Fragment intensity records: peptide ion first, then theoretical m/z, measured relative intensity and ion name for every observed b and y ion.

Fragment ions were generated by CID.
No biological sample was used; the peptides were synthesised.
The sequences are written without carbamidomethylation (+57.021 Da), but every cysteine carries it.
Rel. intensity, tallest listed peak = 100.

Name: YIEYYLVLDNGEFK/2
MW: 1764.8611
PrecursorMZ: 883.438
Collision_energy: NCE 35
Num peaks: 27
277.1547 4 b2
294.1812 7 y2
406.1973 7 b3
423.2238 3 y3
480.2453 9 y4
569.2606 11 b4
594.2882 24 y5
680.8428 1 y11++
709.3151 100 y6
732.3239 23 b5
745.3641 3 y12++
801.9061 2 y13++
822.3992 100 y7
845.4080 39 b6
921.4677 61 y8
944.4764 67 b7
1034.5516 46 y9
1057.5604 56 b8
1172.5874 13 b9
1197.6150 27 y10
1286.6304 7 b10
1343.6519 6 b11
1360.6783 16 y11
1472.6943 11 b12
1489.7209 15 y12
1602.8051 2 y13
1619.7628 6 b13

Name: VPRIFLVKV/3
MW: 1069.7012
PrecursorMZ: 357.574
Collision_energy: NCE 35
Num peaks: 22
118.0863 1 y1
173.1284 1 y3++
177.1184 1 b3++
197.1284 1 b2
229.6705 1 y4++
233.6604 1 b4++
246.1812 1 y2
303.2047 2 y5++
307.1947 4 b5++
345.2496 5 y3
363.7367 1 b6++
413.2709 1 b7++
437.7973 6 y7++
458.3337 6 y4
466.3136 1 b4
477.3184 1 b8++
486.3237 100 y8++
605.4021 1 y5
613.3820 1 b5
718.4861 1 y6
726.4661 2 b6
825.5345 1 b7

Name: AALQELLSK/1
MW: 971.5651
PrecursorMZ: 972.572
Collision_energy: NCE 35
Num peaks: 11
347.2289 13 y3
384.2242 8 b4
460.3130 44 y4
513.2667 38 b5
589.3555 34 y5
626.3508 100 b6
717.4141 22 y6
739.4349 72 b7
826.4669 38 b8
830.4982 44 y7
901.5353 3 y8

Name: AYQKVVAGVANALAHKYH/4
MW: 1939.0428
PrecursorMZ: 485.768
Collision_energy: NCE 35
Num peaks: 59
156.0768 1 y1
195.4362 1 y4+++
219.1152 1 y5+++
224.1212 1 y3++
235.1077 11 b2
246.1343 1 b4++
256.8099 1 y6+++
280.4889 1 y7+++
292.6506 1 y4++
295.6685 1 b5++
318.5032 1 y8+++
319.1401 1 y2
328.1692 1 y5++
342.1823 3 y9+++
345.2027 10 b6++
363.1663 2 b3
375.2051 7 y10+++
380.7213 8 b7++
384.7112 2 y6++
394.2122 13 y11+++
409.2320 8 b8++
417.8913 32 y12+++
420.2298 3 y7++
447.2350 1 y3
450.9141 8 y13+++
458.7662 11 b9++
477.2512 10 y8++
491.2613 2 b4
494.2847 1 b10++
512.7698 50 y9++
526.6352 16 y15+++
541.3106 1 b16+++
551.3062 1 b11++
562.3040 14 y10++
569.3214 62 y16+++
584.2939 2 y4
586.8248 3 b12++
590.8147 100 y11++
595.6650 2 b17+++
623.6758 6 y17+++
626.3333 64 y12++
643.3668 1 b13++
655.3311 2 y5
675.8675 8 y13++
678.8853 1 b14++
689.3981 12 b6
725.4017 2 y14++
747.4148 1 b15++
760.4352 6 b7
768.4152 1 y6
789.4492 1 y15++
811.4623 1 b16++
817.4567 9 b8
839.4523 1 y7
853.4785 1 y16++
916.5251 1 b9
953.4952 1 y8
987.5622 1 b10
1123.6007 1 y10

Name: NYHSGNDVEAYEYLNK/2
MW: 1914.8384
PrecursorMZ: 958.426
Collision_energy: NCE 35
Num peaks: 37
278.1135 1 b2
374.2398 3 y3
415.1725 6 b3
444.1858 1 b8++
502.2045 5 b4
515.2480 1 y8++
537.3031 11 y4
544.2256 1 b10++
559.2260 1 b5
622.2957 1 y10++
625.7573 1 b11++
666.3457 10 y5
673.2689 4 b6
679.3171 1 y11++
690.2786 1 b12++
751.3439 1 y13++
788.2958 10 b7
819.8734 100 y14++
828.3522 2 b14++
829.4091 10 y6
887.3642 8 b8
900.4462 12 y7
901.4050 15 y15++
1016.4068 10 b9
1029.4888 12 y8
1087.4440 9 b10
1128.5571 17 y9
1243.5841 5 y10
1250.5072 10 b11
1357.6271 4 y11
1379.5498 14 b12
1414.6486 17 y12
1501.6805 29 y13
1542.6132 7 b13
1638.7395 5 y14
1655.6973 7 b14
1769.7401 1 b15

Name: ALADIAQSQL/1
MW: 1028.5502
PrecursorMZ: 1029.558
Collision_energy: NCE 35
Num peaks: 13
347.1925 3 y3
371.1925 8 b4
475.2511 13 y4
484.2766 17 b5
546.2882 23 y5
555.3137 20 b6
659.3723 8 y6
683.3723 47 b7
770.4043 51 b8
774.3992 5 y7
845.4363 10 y8
898.4629 100 b9
958.5204 1 y9

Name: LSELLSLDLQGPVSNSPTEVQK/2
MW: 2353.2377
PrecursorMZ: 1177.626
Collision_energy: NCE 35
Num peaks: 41
330.1660 1 b3
374.2398 3 y3
443.2500 3 b4
503.2824 2 y4
556.3341 4 b5
593.3091 1 y11++
604.3301 1 y5
621.8199 1 y12++
643.3661 3 b6
701.3828 15 y6
742.3912 1 y14++
756.4502 4 b7
788.4149 16 y7
856.4467 1 y16++
871.4771 10 b8
902.4578 9 y8
956.5048 3 y18++
984.5612 10 b9
989.4898 41 y9
1013.0468 2 y19++
1077.5681 3 y20++
1088.5582 1 y10
1112.6198 24 b10
1121.0841 1 y21++
1169.6412 1 b11
1185.6110 12 y11
1242.6324 100 y12
1266.6940 1 b12
1365.7625 13 b13
1370.6910 16 y13
1452.7944 4 b14
1483.7751 17 y14
1566.8374 5 b15
1598.8020 22 y15
1653.8694 8 b16
1711.8861 6 y16
1750.9221 1 b17
1798.9181 10 y17
1851.9698 1 b18
1912.0022 1 y18
1981.0125 3 b19

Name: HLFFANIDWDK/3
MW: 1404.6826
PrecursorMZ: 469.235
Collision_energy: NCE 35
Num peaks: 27
147.1128 12 y1
251.1503 3 b2
262.1397 7 y2
273.1472 8 b4++
282.1266 2 y4++
308.6657 32 b5++
338.6687 15 y5++
365.6872 20 b6++
395.6901 24 y6++
398.2187 21 b3
422.2292 64 b7++
431.2087 8 y7++
448.2191 52 y3
479.7427 2 b8++
504.7429 2 y8++
545.2871 52 b4
563.2460 100 y4
572.7823 5 b9++
578.2771 7 y9++
616.3242 34 b5
634.8192 1 y10++
676.3301 28 y5
730.3671 54 b6
790.3730 66 y6
843.4512 1 b7
861.4101 1 y7
958.4781 1 b8

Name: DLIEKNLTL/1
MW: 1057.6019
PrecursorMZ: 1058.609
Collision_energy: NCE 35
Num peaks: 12
342.2024 6 b3
346.2336 1 y3
460.2766 1 y4
471.2449 21 b4
588.3715 22 y5
599.3399 13 b5
713.3828 37 b6
717.4141 25 y6
826.4669 100 b7
830.4982 9 y7
927.5146 67 b8
943.5823 20 y8

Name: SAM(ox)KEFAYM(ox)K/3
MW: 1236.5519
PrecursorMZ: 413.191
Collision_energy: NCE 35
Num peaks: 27
147.1128 1 y1
159.0764 17 b2
217.6070 1 b4++
229.1094 2 y3++
264.6280 7 y4++
282.1283 6 b5++
294.1482 4 y2
306.1118 2 b3
338.1622 7 y5++
355.6625 13 b6++
391.1811 10 b7++
402.6835 1 y6++
434.2068 2 b4
457.2115 35 y3
466.7310 9 y7++
472.7128 1 b8++
528.2487 28 y4
540.2487 100 y8++
546.2305 2 b9++
563.2494 7 b5
575.7672 11 y9++
675.3171 7 y5
710.3178 4 b6
781.3549 1 b7
804.3597 1 y6
932.4546 1 y7
944.4182 1 b8

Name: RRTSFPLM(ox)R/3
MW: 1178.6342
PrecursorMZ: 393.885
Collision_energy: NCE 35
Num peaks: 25
157.1084 11 b2++
175.1190 45 y1
207.6322 12 b3++
218.1228 1 y3++
251.1482 25 b4++
266.6492 44 y4++
313.2095 2 b2
322.1544 11 y2
324.6824 55 b5++
340.1834 5 y5++
383.6995 26 y6++
414.2572 2 b3
429.7509 77 b7++
434.2233 1 y7++
435.2384 14 y3
501.2892 7 b4
503.2686 100 b8++
512.2739 36 y8++
532.2912 71 y4
648.3576 2 b5
679.3596 4 y5
745.4104 1 b6
766.3916 2 y6
858.4944 1 b7
867.4393 3 y7

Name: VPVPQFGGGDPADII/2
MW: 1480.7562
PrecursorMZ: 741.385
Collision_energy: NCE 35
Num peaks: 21
245.1860 4 y2
296.1969 8 b3
360.2129 1 y3
431.2500 1 y4
521.3082 18 b5
528.3028 24 y5
643.3297 6 y6
668.3766 12 b6
700.3512 4 y7
725.3981 4 b7
757.3727 1 y8
782.4196 3 b8
814.3941 6 y9
839.4410 3 b9
954.4680 49 b10
961.4625 19 y10
1051.5208 1 b11
1122.5579 8 b12
1186.5739 6 y12
1237.5848 100 b13
1350.6688 2 b14

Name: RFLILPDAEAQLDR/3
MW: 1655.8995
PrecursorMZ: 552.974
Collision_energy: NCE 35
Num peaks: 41
175.1190 3 y1
202.1186 1 y3++
209.1341 1 b3++
266.1479 2 y4++
290.1459 16 y2
301.6665 5 y5++
304.1768 1 b2
322.2181 4 b5++
366.1878 2 y6++
370.7445 2 b6++
401.7063 5 y7++
403.2299 19 y3
417.2609 1 b3
428.2580 2 b7++
459.2198 1 y8++
463.7766 16 b8++
507.7462 100 y9++
528.2979 24 b9++
530.3449 17 b4
531.2885 35 y4
563.8164 32 b10++
564.2882 32 y10++
602.3256 29 y5
620.8303 1 y11++
627.8457 25 b11++
643.4290 67 b5
677.3723 1 y12++
684.3877 41 b12++
731.3682 11 y6
740.4818 1 b6
741.9012 11 b13++
750.9065 1 y13++
802.4053 3 y7
855.5087 6 b7
917.4323 2 y8
926.5458 4 b8
1014.4850 7 y9
1055.5884 3 b9
1126.6255 1 b10
1127.5691 1 y10
1254.6841 1 b11

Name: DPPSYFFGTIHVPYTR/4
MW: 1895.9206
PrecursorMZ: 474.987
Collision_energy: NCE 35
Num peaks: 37
175.1190 1 y1
213.0870 7 b2
220.1186 1 y3++
258.1415 1 y6+++
268.6450 3 y4++
276.1666 1 y2
310.1397 1 b3
318.1792 2 y5++
329.5188 3 y8+++
348.5259 9 y9+++
386.7086 1 y6++
397.1718 2 b4
397.5487 44 y10+++
439.2299 2 y3
443.2507 13 y7++
446.5715 14 y11+++
493.7745 20 y8++
500.9260 1 y12+++
522.2853 100 y9++
529.9366 1 y13+++
536.2827 4 y4
560.2351 41 b5
562.2876 25 y14+++
594.6385 1 y15+++
595.8195 57 y10++
631.7957 1 b11++
635.3511 2 y5
669.3537 2 y11++
681.3299 1 b12++
707.3035 79 b6
772.4100 1 y6
794.4014 1 y13++
811.3879 1 b14++
854.3719 5 b7
885.4941 1 y7
911.3934 1 b8
1012.4411 1 b9